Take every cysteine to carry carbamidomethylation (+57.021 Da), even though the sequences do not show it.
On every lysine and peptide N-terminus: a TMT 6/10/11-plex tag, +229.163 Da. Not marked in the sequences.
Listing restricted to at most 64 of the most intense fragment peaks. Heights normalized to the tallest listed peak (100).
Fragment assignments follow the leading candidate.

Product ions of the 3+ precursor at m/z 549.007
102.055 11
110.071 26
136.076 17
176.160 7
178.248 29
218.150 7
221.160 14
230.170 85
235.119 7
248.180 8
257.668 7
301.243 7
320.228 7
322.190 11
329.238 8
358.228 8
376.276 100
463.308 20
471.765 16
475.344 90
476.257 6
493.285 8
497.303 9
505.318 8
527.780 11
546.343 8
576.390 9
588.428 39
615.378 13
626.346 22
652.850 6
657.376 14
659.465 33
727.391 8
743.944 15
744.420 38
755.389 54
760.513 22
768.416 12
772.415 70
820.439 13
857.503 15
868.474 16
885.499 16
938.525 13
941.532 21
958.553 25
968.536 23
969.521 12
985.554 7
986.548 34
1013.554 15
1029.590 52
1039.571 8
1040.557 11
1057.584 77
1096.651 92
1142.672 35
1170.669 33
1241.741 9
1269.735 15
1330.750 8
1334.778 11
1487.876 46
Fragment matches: 102.06 (imm E), 230.17 (cleaved tag), 257.67 (b2^2), 322.19 (b3^2), 358.23 (b1), 376.28 (y1), 475.34 (y2), 497.30 (b2-NH3), 588.43 (y3), 615.38 (a3), 626.35 (b3-NH3), 659.47 (y4), 744.42 (a4), 755.39 (b4-NH3), 760.51 (y5), 772.42 (b4), 857.50 (a5), 868.47 (b5-NH3), 885.50 (b5), 958.55 (a6), 968.54 (b6-H2O), 969.52 (b6-NH3), 986.55 (b6), 1029.59 (a7), 1039.57 (b7-H2O), 1040.56 (b7-NH3), 1057.58 (b7), 1142.67 (a8), 1170.67 (b8), 1241.74 (a9), 1269.74 (b9)
Rank 1: QREEITAIVK - 99%
Modified residues: only the fixed ones
Elemental formula: C67[13C]8H131N17[15N]2O21
Matched intensity: 66%
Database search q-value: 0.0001
Protein: Arf-GAP with Rho-GAP domain, ANK repeat and PH domain-containing protein 1 (ARAP1, Q96P48)
Location: 1149-1158

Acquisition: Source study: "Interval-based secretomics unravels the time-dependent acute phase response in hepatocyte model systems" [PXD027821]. This sample is of Homo sapiens origin. Sample conditions: material: secretome (cell culture supernatant). Cleaved with trypsin. The mass spectrometer used for acquisition was Q Exactive.